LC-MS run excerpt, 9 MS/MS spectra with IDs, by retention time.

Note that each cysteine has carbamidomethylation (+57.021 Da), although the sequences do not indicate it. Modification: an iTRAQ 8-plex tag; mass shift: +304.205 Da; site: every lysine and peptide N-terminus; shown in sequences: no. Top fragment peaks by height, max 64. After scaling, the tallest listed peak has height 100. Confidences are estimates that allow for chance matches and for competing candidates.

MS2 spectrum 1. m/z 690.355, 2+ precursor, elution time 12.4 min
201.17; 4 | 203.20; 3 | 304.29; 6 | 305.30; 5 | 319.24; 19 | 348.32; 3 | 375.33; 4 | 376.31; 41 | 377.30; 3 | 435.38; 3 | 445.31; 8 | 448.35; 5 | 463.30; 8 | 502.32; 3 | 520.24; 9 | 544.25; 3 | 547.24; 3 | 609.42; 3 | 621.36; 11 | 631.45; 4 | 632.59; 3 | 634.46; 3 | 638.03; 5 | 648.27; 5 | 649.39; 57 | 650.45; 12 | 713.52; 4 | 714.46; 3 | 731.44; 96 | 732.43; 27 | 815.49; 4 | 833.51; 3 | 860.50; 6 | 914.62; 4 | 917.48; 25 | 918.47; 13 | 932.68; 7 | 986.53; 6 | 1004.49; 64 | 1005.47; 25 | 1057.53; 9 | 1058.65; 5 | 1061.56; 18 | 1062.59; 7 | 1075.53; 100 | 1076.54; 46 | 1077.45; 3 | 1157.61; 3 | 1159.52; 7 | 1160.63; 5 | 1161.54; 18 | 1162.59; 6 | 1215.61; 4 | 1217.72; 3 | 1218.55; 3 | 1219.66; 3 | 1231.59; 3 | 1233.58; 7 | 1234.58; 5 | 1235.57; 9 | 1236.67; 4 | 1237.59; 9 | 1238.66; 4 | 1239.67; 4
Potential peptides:
1. ASGEPSVESGR | 99%
Fragment matches:
y(3)	319.24
a(1)	348.32
b(1)	376.31
b(1)+i	377.30
a(2)	435.38
b(2)-H2O	445.31
y(4)	448.35
b(2)	463.30
b(3)-H2O	502.32
b(3)	520.24
y(5)	547.24
a(4)	621.36
b(4)-H2O	631.45
y(6)	634.46
b(4)	649.39
b(4)+i	650.45
y(7)	731.44
y(7)+i	732.43
b(6)-H2O	815.49
b(6)	833.51
y(8)	860.50
b(7)-H2O	914.62
y(9)	917.48
y(9)+i	918.47
b(7)	932.68
y(10)-H2O	986.53
y(10)	1004.49
y(10)+i	1005.47
b(8)	1061.56
b(8)+i	1062.59

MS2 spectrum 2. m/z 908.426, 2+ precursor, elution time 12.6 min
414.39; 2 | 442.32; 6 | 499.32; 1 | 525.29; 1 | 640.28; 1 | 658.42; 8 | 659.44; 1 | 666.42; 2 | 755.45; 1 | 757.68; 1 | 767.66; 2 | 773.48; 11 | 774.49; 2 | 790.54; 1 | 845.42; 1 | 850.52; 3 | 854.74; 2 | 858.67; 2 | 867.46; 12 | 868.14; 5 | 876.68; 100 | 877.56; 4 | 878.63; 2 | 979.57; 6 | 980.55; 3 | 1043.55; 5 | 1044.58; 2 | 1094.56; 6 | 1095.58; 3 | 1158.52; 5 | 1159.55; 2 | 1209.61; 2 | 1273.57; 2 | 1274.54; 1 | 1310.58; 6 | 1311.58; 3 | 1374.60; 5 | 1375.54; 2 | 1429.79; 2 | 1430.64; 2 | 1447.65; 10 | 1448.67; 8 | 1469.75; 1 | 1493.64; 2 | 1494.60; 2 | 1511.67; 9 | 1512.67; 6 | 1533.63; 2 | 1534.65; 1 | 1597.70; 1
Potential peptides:
1. HTDDEM[+15.9949]TGYVATR | 90%
Fragment matches:
b(1)	442.32
b(3)	658.42
b(3)+i	659.44
b(4)-H2O	755.45
b(4)	773.48
b(4)+i	774.49
y(9)	1043.55
y(9)+i	1044.58
y(10)	1158.52
y(10)+i	1159.55
y(12)	1374.60
y(12)+i	1375.54
b(10)	1469.75

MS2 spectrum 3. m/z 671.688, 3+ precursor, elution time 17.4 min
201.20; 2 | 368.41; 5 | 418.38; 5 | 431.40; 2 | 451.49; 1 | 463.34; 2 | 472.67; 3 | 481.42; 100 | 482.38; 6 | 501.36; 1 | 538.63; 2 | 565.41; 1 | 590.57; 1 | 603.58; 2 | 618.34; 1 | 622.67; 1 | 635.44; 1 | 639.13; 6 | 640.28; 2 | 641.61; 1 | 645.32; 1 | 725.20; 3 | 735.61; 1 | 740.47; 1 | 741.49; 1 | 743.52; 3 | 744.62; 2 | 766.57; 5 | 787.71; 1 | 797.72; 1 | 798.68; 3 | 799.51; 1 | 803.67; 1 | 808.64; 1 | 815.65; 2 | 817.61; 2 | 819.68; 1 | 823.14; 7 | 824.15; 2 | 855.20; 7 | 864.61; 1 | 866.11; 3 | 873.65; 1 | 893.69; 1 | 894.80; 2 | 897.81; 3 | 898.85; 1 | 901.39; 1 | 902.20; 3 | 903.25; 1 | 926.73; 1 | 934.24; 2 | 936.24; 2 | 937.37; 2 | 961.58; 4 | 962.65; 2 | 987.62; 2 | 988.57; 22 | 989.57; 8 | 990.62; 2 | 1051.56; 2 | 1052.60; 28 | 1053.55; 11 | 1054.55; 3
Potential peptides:
1. IM[+15.9949]NEEDPEKQR | 99%
Fragment matches:
y(3)²⁺	368.41
b(1)	418.38
y(5)²⁺	481.42
y(9)²⁺	725.20
y(10)²⁺	798.68
b(5)	937.37
y(5)	961.58
y(5)+i	962.65
b(6)	1052.60
b(6)+i	1053.55

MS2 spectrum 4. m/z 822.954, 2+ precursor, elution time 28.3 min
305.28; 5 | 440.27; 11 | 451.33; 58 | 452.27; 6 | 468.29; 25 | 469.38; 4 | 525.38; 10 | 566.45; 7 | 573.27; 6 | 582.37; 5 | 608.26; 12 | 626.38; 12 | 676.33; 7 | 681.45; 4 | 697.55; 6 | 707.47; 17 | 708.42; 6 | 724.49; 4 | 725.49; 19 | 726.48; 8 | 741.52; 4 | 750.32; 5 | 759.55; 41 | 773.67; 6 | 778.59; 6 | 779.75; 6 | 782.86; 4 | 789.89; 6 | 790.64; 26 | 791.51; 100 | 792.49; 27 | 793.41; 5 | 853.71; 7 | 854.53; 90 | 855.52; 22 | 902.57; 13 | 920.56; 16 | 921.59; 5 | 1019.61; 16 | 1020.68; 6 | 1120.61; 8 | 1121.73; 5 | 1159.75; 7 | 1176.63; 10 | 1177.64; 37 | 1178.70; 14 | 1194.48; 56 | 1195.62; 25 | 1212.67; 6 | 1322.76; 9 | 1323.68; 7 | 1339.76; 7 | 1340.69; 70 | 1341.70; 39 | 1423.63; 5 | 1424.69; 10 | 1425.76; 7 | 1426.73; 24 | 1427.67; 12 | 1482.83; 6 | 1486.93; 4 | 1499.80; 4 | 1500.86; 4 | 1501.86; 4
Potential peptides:
1. YGTVEPQDK | 99%
Fragment matches:
a(1)	440.27
y(1)	451.33
y(1)+i	452.27
b(1)	468.29
b(1)+i	469.38
b(2)	525.38
y(2)	566.45
b(3)-H2O	608.26
b(3)	626.38
a(4)	697.55
b(4)-H2O	707.47
b(4)-H2O+i	708.42
b(4)	725.49
b(4)+i	726.48
y(4)	791.51
y(4)+i	792.49
b(5)	854.53
b(5)+i	855.52
y(5)-H2O	902.57
y(5)	920.56
y(5)+i	921.59
y(6)	1019.61
y(6)+i	1020.68
y(7)	1120.61
y(7)+i	1121.73
y(8)-H2O	1159.75
b(8)-H2O	1176.63
y(8)	1177.64
y(8)+i	1178.70
b(8)	1194.48
b(8)+i	1195.62

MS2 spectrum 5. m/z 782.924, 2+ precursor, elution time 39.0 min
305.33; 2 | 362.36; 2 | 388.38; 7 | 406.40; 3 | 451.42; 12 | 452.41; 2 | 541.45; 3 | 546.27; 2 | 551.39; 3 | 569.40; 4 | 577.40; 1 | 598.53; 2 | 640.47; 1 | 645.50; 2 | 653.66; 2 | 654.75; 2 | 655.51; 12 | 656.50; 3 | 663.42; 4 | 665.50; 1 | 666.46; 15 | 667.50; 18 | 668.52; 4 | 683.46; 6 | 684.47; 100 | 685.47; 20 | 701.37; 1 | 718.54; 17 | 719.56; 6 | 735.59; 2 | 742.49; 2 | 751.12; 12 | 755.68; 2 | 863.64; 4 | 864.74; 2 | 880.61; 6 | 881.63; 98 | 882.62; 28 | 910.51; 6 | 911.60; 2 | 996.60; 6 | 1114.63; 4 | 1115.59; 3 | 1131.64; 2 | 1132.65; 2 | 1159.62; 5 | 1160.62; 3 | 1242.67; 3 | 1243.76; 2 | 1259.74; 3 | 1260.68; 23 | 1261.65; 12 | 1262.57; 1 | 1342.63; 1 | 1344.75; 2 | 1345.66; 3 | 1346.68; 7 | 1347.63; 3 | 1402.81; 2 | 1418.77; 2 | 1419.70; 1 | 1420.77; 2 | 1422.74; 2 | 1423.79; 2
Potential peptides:
1. TYDPEGFK | 99%
Fragment matches:
b(1)	406.40
y(1)	451.42
y(1)+i	452.41
a(2)	541.45
b(2)-H2O	551.39
b(2)	569.40
y(2)	598.53
y(3)	655.51
b(3)-H2O	666.46
b(3)-NH3	667.50
b(3)-NH3+i	668.52
b(3)	684.47
b(3)+i	685.47
y(5)-H2O	863.64
y(5)-H2O+i	864.74
y(5)	881.63
y(5)+i	882.62
b(5)	910.51
b(5)+i	911.60
y(6)	996.60
b(7)	1114.63
b(7)+i	1115.59
y(7)	1159.62
y(7)+i	1160.62

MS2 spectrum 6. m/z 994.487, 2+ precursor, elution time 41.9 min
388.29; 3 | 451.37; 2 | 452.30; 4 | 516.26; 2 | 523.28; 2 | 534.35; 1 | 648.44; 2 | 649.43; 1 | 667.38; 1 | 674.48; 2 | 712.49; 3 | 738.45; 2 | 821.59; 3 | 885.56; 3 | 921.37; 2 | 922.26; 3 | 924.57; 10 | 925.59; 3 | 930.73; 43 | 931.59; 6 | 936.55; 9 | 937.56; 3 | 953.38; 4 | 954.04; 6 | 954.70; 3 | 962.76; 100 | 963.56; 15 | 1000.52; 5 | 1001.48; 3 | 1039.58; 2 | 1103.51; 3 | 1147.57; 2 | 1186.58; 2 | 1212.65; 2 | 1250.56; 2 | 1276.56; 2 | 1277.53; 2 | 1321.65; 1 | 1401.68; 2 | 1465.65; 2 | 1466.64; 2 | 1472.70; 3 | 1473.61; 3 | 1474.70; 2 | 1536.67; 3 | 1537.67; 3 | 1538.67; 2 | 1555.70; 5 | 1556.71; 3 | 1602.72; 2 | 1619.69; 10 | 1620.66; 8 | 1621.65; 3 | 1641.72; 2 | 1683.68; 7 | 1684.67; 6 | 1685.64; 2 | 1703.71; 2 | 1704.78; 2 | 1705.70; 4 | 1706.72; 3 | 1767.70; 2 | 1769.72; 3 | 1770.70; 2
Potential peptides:
1. M[+15.9949]AGSAFDFENM[+15.9949]K | 90%
Fragment matches:
y(1)	451.37
b(1)	452.30
b(2)	523.28
b(4)	667.38
y(3)	712.49
b(5)	738.45
b(6)	885.56
b(7)	1000.52
b(7)+i	1001.48
y(6)	1103.51
b(8)	1147.57
b(9)	1276.56
b(9)+i	1277.53
y(10)	1465.65
y(10)+i	1466.64
y(11)	1536.67
b(11)	1537.67
b(11)+i	1538.67

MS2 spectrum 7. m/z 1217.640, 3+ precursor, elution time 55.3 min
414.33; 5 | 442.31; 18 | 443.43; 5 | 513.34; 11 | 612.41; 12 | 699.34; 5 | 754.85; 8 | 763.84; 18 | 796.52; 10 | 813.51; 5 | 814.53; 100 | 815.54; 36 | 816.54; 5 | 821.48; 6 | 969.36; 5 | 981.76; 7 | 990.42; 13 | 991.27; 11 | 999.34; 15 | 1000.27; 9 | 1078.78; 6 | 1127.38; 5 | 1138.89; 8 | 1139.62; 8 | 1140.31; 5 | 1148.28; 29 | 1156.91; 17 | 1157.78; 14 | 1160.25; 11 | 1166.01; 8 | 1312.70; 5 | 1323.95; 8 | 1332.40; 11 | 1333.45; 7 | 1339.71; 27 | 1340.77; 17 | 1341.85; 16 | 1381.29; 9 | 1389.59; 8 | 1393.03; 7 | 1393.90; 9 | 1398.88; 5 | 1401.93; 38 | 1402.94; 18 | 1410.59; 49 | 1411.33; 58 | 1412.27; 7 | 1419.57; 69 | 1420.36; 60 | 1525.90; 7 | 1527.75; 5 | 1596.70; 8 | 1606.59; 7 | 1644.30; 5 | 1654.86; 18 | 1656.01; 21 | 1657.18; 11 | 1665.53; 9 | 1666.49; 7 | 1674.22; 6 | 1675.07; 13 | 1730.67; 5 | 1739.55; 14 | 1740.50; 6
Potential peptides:
1. HAVSDPSILDSLDLNEDEREVLINNINRR | 90%
Fragment matches:
a(1)	414.33
b(1)	442.31
b(1)+i	443.43
b(2)	513.34
b(3)	612.41
b(4)	699.34
b(5)-H2O	796.52
b(5)	814.53
b(5)+i	815.54
y(16)²⁺	999.34
y(19)²⁺	1156.91
b(10)	1339.71
b(10)+i	1340.77
y(24)²⁺	1419.57
y(12)	1525.90
b(13)	1654.86
b(13)+i	1656.01

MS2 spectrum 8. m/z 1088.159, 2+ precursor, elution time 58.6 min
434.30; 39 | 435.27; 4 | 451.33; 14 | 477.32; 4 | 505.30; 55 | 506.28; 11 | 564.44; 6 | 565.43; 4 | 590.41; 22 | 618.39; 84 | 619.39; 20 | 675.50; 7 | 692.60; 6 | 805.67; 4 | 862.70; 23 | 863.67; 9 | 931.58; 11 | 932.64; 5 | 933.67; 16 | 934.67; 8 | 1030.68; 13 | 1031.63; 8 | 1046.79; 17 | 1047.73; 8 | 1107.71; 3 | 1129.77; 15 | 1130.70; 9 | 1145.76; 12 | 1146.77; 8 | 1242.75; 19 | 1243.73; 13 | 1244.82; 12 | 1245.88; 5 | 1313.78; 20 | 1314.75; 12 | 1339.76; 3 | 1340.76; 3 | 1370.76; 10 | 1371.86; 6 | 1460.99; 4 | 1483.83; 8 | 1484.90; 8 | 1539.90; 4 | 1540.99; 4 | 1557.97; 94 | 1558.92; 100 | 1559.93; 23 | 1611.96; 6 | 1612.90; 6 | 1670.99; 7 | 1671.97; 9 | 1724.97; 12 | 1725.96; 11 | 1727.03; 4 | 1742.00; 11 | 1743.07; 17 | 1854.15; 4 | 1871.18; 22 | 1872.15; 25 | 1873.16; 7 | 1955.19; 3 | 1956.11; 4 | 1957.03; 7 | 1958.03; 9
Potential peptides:
1. EAIPSEVVLAGIQLK | 99%
Fragment matches:
b(1)	434.30
b(1)+i	435.27
y(1)	451.33
a(2)	477.32
b(2)	505.30
b(2)+i	506.28
y(2)	564.44
a(3)	590.41
b(3)	618.39
b(3)+i	619.39
y(3)-NH3	675.50
y(3)	692.60
y(4)	805.67
y(5) or y(14)-H2O²⁺	862.70
b(6)	931.58
b(6)+i	932.64
y(6)	933.67
y(6)+i	934.67
b(7)	1030.68
b(7)+i	1031.63
y(7)	1046.79
y(7)+i	1047.73
b(8)	1129.77
b(8)+i	1130.70
y(8)	1145.76
y(8)+i	1146.77
b(9)	1242.75
b(9)+i	1243.73
y(9)	1244.82
y(9)+i	1245.88
b(10)	1313.78
b(10)+i	1314.75
b(11)	1370.76
b(11)+i	1371.86
y(11)	1460.99
b(12)	1483.83
b(12)+i	1484.90
y(12)-H2O	1539.90
y(12)-NH3	1540.99
y(12)	1557.97
y(12)+i	1558.92
b(13)	1611.96
b(13)+i	1612.90
y(13)	1670.99
b(14)	1724.97
b(14)+i	1725.96
y(14)	1742.00

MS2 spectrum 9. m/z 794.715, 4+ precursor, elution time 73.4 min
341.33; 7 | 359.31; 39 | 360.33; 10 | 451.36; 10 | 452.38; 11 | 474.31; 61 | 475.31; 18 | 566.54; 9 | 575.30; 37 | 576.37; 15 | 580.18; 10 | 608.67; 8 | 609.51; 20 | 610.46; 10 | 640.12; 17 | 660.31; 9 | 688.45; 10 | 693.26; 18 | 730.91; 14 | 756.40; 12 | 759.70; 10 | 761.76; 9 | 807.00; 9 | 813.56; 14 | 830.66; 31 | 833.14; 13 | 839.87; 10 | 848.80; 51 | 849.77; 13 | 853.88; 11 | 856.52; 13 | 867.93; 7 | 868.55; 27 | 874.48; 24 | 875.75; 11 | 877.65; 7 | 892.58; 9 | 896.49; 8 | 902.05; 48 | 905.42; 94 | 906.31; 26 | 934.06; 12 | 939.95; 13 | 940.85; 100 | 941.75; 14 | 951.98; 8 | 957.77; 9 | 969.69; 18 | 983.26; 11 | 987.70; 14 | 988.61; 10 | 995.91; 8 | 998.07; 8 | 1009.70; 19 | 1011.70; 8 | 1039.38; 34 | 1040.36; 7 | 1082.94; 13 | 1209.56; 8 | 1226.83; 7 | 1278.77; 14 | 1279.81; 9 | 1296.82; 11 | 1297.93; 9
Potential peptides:
1. QIGSVIRNPEILAIAPVLLDALTDPSR | 99%
Fragment matches:
y(3)-H2O	341.33
y(3)	359.31
y(3)+i	360.33
y(4)	474.31
y(4)+i	475.31
y(5)	575.30
y(5)+i	576.37
y(6)	688.45
y(16)²⁺	833.14
b(13)²⁺	848.80
y(8)-H2O	856.52
y(8)	874.48
y(25)³⁺	877.65
b(14)²⁺	905.42
b(15)²⁺	940.85
y(9)	987.70
y(9)+i	988.61
b(20)²⁺	1209.56
y(12)	1296.82
y(12)+i	1297.93

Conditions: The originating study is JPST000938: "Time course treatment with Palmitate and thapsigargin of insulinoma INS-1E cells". Species sampled: Rattus rattus. Sample details: material: INS-1E insulinoma cells; strain: INS-1E. For digestion, trypsin was used. How were the spectra acquired? On LTQ Orbitrap Velos, using CID. Fragments were measured at unit resolution, so match them within 0.5 m/z.